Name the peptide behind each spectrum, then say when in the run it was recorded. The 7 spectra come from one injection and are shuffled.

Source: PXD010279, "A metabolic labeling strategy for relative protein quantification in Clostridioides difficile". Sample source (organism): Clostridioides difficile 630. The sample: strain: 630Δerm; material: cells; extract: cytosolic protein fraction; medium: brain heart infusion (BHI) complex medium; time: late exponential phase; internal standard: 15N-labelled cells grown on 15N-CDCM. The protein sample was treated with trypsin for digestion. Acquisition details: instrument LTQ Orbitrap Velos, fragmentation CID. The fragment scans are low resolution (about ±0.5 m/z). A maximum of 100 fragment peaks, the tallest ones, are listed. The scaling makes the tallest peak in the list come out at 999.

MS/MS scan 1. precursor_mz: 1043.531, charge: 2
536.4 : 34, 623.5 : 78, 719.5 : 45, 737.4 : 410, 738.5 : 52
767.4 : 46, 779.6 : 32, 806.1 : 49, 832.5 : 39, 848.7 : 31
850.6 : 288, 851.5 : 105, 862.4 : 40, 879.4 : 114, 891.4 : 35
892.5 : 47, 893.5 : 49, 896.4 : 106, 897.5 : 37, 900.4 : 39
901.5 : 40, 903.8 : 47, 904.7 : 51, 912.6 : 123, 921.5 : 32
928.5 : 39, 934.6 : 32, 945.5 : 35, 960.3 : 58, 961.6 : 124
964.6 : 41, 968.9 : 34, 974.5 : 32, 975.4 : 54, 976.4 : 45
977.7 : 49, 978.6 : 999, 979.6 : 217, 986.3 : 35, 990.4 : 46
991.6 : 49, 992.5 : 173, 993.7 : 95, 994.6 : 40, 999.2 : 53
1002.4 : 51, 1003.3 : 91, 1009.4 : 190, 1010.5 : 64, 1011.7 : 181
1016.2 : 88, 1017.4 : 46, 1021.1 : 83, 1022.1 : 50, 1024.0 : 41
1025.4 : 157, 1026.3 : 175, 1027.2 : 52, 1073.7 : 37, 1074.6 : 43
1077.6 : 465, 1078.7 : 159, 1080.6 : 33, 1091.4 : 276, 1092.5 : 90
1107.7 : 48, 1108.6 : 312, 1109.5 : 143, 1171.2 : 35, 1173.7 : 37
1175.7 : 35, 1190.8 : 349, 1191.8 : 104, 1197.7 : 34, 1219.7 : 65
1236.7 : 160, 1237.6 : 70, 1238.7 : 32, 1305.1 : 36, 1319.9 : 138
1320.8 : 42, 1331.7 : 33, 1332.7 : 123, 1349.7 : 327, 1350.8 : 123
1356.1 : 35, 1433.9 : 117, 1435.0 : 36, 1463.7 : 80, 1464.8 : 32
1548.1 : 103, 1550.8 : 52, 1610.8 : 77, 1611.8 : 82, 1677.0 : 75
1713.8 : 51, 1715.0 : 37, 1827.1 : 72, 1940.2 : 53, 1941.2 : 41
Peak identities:
| m/z | ion |
|---|---|
| 536.4 | y4 |
| 623.5 | y5 |
| 737.4 | y6 |
| 850.6 | y7 |
| 978.6 | y8 |
| 1077.6 | y9 |
| 1190.8 | y10 |
| 1319.9 | y11 |
| 1433.9 | y12 |
| 1548.1 | y13 |
| 1677.0 | y14 |
| 912.6 | y15^2 |
| 767.4 | b6 |
| 896.4 | b7 |
| 1009.4 | b8 |
| 1108.6 | b9 |
| 1236.7 | b10 |
| 1349.7 | b11 |
| 1463.7 | b12 |
| 1550.8 | b13 |
| 1713.8 | b14 |
| 719.5 | y6-H2O |
| 832.5 | y7-H2O |
| 961.6 | y8-NH3 |
| 1173.7 | y10-NH3 |
| 879.4 | b7-NH3 |
| 992.5 | b8-NH3 |
| 1331.7 | b11-H2O |
| 1332.7 | b11-NH3 |
| 1080.6 | a9 |
| 738.5 | y6 isotope |
| 851.5 | y7 isotope |
| 897.5 | b7 isotope |
| 979.6 | y8 isotope |
| 993.7 | b8-NH3 isotope |
| 1010.5 | b8 isotope |
| 1078.7 | y9 isotope |
| 1109.5 | b9 isotope |
| 1191.8 | y10 isotope |
| 1237.6 | b10 isotope |
| 1320.8 | y11 isotope |
| 1350.8 | b11 isotope |
| 1435.0 | y12 isotope |
| 1464.8 | b12 isotope |
| 1715.0 | b14 isotope |
Candidates, best first:
- VYM(+15.99)ENNELVQINSYLLK 99%
Retention time: 69.3 min

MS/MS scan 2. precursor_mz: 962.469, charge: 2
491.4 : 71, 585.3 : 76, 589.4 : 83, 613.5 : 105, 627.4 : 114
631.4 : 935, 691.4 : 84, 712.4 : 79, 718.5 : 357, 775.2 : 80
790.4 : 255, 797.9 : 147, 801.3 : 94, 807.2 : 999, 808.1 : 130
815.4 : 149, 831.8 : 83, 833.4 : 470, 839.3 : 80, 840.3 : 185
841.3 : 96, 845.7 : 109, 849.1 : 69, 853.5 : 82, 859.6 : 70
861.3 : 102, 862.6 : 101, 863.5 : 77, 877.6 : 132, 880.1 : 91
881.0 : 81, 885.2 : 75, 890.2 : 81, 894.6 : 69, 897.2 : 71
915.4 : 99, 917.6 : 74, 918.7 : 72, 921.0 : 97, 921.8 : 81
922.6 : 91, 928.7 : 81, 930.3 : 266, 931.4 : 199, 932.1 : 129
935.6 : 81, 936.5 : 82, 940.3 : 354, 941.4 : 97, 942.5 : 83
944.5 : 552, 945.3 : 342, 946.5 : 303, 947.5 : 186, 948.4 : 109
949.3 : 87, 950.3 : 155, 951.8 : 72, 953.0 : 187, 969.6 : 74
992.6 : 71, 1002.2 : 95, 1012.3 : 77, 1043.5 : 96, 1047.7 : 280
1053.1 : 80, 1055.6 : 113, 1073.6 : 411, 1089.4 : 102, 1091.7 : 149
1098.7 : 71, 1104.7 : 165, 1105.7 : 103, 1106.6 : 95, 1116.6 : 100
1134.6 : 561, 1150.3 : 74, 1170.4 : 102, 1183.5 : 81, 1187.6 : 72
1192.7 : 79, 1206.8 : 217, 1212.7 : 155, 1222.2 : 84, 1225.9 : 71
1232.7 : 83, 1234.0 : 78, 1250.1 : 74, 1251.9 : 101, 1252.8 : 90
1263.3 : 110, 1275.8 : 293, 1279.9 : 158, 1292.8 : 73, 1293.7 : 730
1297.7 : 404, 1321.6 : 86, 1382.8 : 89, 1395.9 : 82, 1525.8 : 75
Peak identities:
| m/z | ion |
|---|---|
| 631.4 | y5 |
| 718.5 | y6 |
| 833.4 | y7 |
| 946.5 | y8 |
| 1134.6 | y10 |
| 1297.7 | y11 |
| 1525.8 | y13 |
| 627.4 | b6 |
| 790.4 | b7 |
| 877.6 | b8 |
| 1091.7 | b10 |
| 1206.8 | b11 |
| 1293.7 | b12 |
| 1116.6 | y10-H2O |
| 859.6 | b8-H2O |
| 1073.6 | b10-H2O |
| 1275.8 | b12-H2O |
| 947.5 | y8 isotope |
Candidates, best first:
- VVAEDIYSTIDSPPFDR 99%
Retention time: 68.5 min

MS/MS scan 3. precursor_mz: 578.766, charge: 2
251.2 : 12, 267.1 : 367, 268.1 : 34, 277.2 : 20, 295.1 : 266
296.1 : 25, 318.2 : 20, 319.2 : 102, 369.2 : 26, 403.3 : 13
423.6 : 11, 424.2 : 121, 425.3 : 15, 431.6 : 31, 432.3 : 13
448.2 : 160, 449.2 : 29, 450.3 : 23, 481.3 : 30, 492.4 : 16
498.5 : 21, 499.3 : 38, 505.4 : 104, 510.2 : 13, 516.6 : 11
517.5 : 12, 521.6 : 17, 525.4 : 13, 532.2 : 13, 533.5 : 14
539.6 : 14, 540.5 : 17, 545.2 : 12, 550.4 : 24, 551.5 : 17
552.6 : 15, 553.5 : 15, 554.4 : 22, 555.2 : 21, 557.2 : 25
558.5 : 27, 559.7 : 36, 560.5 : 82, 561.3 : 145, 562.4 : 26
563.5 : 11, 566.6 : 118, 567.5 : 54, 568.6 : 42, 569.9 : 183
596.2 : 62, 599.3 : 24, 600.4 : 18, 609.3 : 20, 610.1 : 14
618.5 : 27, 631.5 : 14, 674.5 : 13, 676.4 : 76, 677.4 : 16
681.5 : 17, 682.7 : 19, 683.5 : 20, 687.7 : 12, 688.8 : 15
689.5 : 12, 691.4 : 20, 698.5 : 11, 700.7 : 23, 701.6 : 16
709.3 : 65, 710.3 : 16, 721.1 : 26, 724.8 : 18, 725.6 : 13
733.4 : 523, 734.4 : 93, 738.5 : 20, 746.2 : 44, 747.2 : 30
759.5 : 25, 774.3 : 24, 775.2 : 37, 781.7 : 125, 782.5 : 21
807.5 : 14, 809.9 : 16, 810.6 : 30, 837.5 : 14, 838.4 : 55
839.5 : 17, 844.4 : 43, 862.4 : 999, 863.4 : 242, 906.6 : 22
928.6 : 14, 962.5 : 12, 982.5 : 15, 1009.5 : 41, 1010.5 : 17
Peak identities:
| m/z | ion |
|---|---|
| 319.2 | y3 |
| 448.2 | y4 |
| 561.3 | y5 |
| 676.4 | y6 |
| 733.4 | y7 |
| 862.4 | y8 |
| 1009.5 | y9 |
| 505.4 | y9^2 |
| 295.1 | b2 |
| 424.2 | b3 |
| 481.3 | b4 |
| 596.2 | b5 |
| 709.3 | b6 |
| 838.4 | b7 |
| 844.4 | y8-H2O |
| 277.2 | b2-H2O |
| 691.4 | b6-H2O |
| 267.1 | a2 |
| 569.9 | precursor-H2O^2 |
| 425.3 | b3 isotope |
| 449.2 | y4 isotope |
| 562.4 | y5 isotope |
| 677.4 | y6 isotope |
| 710.3 | b6 isotope |
| 734.4 | y7 isotope |
| 839.5 | b7 isotope |
| 863.4 | y8 isotope |
| 1010.5 | y9 isotope |
Candidates, best first:
- FFEGDIEGSR 99%
Retention time: 45.7 min

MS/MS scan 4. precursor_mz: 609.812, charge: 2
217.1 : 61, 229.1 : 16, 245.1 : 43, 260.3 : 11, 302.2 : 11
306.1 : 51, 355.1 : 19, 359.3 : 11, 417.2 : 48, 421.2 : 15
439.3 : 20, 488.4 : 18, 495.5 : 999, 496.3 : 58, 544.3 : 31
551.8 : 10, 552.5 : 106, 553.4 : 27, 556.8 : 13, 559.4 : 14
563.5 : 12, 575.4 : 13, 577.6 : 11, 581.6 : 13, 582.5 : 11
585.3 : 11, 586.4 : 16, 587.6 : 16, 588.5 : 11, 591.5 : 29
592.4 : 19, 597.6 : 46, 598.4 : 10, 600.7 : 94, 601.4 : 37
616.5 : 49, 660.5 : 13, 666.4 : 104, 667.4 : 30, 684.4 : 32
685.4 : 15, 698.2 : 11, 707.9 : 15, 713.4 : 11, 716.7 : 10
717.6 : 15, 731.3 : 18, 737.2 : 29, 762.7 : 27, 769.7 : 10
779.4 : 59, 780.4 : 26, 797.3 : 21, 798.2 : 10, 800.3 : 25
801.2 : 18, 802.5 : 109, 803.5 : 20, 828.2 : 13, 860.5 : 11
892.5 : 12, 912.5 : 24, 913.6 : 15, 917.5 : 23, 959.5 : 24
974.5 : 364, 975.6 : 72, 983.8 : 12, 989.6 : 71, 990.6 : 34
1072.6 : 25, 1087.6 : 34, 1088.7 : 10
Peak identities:
| m/z | ion |
|---|---|
| 616.5 | y6 |
| 802.5 | y7 |
| 917.5 | y8 |
| 974.5 | y9 |
| 1087.6 | y10 |
| 544.3 | y10^2 |
| 245.1 | b2 |
| 417.2 | b4 |
| 959.5 | b9 |
| 1072.6 | b10 |
| 217.1 | a2 |
| 600.7 | precursor-H2O^2 |
| 803.5 | y7 isotope |
| 975.6 | y9 isotope |
| 1088.7 | y10 isotope |
Candidates, best first:
- MLGDWGAEVIK 99%
Retention time: 62.4 min

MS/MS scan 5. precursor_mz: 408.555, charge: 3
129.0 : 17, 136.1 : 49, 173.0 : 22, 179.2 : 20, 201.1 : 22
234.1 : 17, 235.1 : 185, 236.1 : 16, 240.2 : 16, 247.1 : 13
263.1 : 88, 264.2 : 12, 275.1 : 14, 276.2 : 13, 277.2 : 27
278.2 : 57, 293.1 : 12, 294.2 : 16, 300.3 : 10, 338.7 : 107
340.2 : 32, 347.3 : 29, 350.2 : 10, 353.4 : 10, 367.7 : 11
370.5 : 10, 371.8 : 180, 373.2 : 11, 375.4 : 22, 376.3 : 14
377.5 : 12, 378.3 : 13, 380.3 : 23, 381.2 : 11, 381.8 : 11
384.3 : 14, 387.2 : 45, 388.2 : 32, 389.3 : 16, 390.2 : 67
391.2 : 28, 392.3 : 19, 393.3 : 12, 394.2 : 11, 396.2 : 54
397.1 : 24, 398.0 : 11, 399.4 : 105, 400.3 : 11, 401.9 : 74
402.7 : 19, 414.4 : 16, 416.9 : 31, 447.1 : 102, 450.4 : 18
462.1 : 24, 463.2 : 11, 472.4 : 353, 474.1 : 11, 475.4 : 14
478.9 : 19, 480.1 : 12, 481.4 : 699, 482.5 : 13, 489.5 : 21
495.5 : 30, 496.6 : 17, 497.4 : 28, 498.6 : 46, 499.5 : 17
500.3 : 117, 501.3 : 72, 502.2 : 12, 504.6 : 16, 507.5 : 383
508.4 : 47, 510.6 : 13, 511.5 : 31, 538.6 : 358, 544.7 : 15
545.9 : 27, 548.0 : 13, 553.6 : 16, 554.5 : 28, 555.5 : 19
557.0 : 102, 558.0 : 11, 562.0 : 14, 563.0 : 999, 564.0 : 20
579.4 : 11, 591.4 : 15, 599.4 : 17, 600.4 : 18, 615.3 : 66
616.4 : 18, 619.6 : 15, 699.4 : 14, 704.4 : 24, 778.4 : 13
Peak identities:
| m/z | ion |
|---|---|
| 347.3 | y3 |
| 462.1 | y4 |
| 704.4 | y6 |
| 416.9 | y7^2 |
| 481.4 | y8^2 |
| 563.0 | y9^2 |
| 263.1 | b2 |
| 472.4 | y8-H2O^2 |
| 615.3 | b5-H2O |
| 235.1 | a2 |
| 136.1 | Y immonium |
| 616.4 | b5-H2O isotope |
Candidates, best first:
- VYEKLEDISK 99%
Retention time: 37.9 min

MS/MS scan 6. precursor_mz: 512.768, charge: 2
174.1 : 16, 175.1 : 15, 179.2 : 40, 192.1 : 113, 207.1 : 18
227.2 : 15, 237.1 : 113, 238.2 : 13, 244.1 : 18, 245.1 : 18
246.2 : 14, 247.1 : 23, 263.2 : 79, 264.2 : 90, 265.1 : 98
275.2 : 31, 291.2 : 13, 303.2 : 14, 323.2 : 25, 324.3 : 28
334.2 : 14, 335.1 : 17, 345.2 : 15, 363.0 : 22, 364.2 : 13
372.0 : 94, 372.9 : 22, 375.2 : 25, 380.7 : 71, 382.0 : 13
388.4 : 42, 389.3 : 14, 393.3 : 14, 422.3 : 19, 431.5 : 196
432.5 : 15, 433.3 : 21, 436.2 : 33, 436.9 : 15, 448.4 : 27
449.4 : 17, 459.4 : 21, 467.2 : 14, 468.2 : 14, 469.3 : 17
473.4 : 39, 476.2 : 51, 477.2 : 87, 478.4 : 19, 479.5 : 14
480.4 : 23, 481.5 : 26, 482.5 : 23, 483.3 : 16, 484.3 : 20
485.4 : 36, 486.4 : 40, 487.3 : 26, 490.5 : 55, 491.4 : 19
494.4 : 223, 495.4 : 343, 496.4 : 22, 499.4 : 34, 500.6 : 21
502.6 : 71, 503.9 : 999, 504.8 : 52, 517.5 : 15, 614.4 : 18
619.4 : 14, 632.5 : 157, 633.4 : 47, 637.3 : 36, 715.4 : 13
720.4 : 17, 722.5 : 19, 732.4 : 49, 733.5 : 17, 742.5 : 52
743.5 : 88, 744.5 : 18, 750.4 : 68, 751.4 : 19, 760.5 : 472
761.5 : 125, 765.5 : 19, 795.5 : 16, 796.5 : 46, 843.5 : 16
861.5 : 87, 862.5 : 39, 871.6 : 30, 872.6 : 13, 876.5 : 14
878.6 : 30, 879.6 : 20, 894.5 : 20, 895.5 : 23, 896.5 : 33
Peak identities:
| m/z | ion |
|---|---|
| 275.2 | y2 |
| 388.4 | y3 |
| 632.5 | y5 |
| 760.5 | y6 |
| 380.7 | y6^2 |
| 861.5 | y7 |
| 431.5 | y7^2 |
| 265.1 | b2 |
| 637.3 | b5 |
| 750.4 | b6 |
| 878.6 | b7 |
| 499.4 | y4-H2O |
| 742.5 | y6-H2O |
| 743.5 | y6-NH3 |
| 372.0 | y6-H2O^2 |
| 247.1 | b2-H2O |
| 375.2 | b3-H2O |
| 732.4 | b6-H2O |
| 237.1 | a2 |
| 503.9 | precursor-H2O^2 |
| 389.3 | y3 isotope |
| 633.4 | y5 isotope |
| 733.5 | b6-H2O isotope |
| 744.5 | y6-NH3 isotope |
| 751.4 | b6 isotope |
| 761.5 | y6 isotope |
| 862.5 | y7 isotope |
| 879.6 | b7 isotope |
Candidates, best first:
- YTQDEIKK 99%
Retention time: 15.6 min

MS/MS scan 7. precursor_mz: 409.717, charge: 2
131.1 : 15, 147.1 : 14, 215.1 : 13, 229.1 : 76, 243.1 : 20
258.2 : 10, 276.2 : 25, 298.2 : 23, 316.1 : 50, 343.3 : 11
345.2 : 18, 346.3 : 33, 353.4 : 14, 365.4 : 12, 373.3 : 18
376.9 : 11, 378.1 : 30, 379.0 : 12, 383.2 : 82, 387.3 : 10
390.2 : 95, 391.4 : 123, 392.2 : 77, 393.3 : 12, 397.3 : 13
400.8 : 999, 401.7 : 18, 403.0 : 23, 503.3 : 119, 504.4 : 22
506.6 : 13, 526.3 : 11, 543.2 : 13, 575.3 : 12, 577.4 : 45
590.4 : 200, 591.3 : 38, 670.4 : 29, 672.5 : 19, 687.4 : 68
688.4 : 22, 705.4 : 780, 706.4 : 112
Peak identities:
| m/z | ion |
|---|---|
| 276.2 | y2 |
| 390.2 | y3 |
| 503.3 | y4 |
| 590.4 | y5 |
| 705.4 | y6 |
| 229.1 | b2 |
| 316.1 | b3 |
| 243.1 | y4-H2O^2 |
| 687.4 | y6-H2O |
| 298.2 | b3-H2O |
| 400.8 | precursor-H2O^2 |
| 504.4 | y4 isotope |
| 591.3 | y5 isotope |
| 706.4 | y6 isotope |
Candidates, best first:
- IDSINEK 99%
Retention time: 18.6 min